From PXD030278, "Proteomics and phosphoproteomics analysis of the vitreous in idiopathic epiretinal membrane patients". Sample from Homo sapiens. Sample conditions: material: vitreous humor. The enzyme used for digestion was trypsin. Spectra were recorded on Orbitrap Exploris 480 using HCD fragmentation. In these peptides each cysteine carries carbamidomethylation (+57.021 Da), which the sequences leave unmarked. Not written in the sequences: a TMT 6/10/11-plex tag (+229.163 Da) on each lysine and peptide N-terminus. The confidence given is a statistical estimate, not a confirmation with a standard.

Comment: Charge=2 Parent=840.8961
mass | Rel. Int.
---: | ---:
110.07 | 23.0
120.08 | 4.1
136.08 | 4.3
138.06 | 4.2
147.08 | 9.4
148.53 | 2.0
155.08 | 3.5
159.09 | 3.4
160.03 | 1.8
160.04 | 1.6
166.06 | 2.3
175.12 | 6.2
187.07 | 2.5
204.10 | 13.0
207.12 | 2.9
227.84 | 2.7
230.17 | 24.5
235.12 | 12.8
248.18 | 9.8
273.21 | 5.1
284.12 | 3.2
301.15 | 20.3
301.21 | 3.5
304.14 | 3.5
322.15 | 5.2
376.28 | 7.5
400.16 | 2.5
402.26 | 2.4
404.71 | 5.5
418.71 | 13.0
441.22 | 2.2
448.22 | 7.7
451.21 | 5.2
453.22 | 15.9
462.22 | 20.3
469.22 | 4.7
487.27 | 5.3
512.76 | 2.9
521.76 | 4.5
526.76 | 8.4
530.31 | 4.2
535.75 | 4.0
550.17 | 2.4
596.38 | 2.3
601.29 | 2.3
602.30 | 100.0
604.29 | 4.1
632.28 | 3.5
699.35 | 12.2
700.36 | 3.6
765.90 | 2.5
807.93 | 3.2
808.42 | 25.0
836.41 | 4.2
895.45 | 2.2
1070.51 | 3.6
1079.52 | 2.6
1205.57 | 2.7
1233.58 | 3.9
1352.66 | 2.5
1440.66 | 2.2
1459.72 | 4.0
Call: AGEDPHSFYFPGQ
Chance of being right: 99%
Formula: C75[13C]4H106N17[15N]O23
Monoisotopic mass: 1679.7783 Da
Precursor mass error: -0.4 ppm
Cleavages seen: 11 of 12
Precursor neutral mass: 1679.778 Da
Fragment annotation: 110.07 is imm. H, 120.08 is imm. F, 136.08 is imm. Y, 147.08 is y1, 155.08 is int(PG), 187.07 is y2-NH3, 204.10 is y2, 207.12 is int(PH-CO), 230.17 is tag ion, 235.12 is int(PH), 273.21 is a1, 284.12 is y3-NH3, 301.15 is y3, 301.21 is b1, 304.14 is int(PHS-H2O), 322.15 is int(PHS), 418.71 is b6 2+, 448.22 is y4, 453.22 is b7-H2O 2+, 462.22 is b7 2+, 469.22 is int(PHSF), 487.27 is b3, 526.76 is b8-H2O 2+, 535.75 is b8 2+, 602.30 is b4, 632.28 is int(PHSFY), 699.35 is b5, 836.41 is b6, 1070.51 is b8, 1233.58 is b9